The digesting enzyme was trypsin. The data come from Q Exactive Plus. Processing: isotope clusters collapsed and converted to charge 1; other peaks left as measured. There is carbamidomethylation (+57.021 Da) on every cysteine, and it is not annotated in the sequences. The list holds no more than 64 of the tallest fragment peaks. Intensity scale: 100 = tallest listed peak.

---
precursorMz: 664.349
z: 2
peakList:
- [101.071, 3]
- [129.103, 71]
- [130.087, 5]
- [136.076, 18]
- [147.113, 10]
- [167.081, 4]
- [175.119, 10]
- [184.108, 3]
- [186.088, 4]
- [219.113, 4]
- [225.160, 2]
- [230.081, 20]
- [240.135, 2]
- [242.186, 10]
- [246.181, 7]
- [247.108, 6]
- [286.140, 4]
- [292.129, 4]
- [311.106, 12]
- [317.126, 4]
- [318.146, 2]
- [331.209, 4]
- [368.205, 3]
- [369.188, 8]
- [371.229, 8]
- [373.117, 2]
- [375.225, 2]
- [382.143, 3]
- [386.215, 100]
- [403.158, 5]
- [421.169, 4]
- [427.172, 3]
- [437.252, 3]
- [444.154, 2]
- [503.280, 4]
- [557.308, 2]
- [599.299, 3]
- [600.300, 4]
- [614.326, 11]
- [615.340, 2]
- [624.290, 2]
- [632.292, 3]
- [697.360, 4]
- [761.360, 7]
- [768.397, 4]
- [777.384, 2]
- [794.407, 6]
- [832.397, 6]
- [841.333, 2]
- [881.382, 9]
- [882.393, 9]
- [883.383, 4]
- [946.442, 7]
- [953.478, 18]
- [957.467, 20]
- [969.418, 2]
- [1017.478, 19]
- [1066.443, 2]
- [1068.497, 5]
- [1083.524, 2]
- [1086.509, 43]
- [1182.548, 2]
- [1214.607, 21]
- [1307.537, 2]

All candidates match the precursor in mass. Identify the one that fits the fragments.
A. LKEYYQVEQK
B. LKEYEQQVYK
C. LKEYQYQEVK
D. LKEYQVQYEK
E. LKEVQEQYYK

Answer C: LKEYQYQEVK. Tally of matched b and y ions: 9 for A, 7 for B, 11 for C, 7 for D and 6 for E.

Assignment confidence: 0.98
Peak labels: 101.071 = imm Q; 129.103 = y1-H2O; 130.087 = y1-NH3; 136.076 = imm Y; 147.113 = y1; 225.160 = b2-NH3; 242.186 = b2; 246.181 = y2; 371.229 = b3; 375.225 = y3; 421.169 = int(EYQ); 503.280 = y4; 599.299 = y9-NH3 2+; 777.384 = y6-NH3; 794.407 = y6; 953.478 = b7; 957.467 = y7; 1068.497 = y8-H2O; 1086.509 = y8; 1214.607 = y9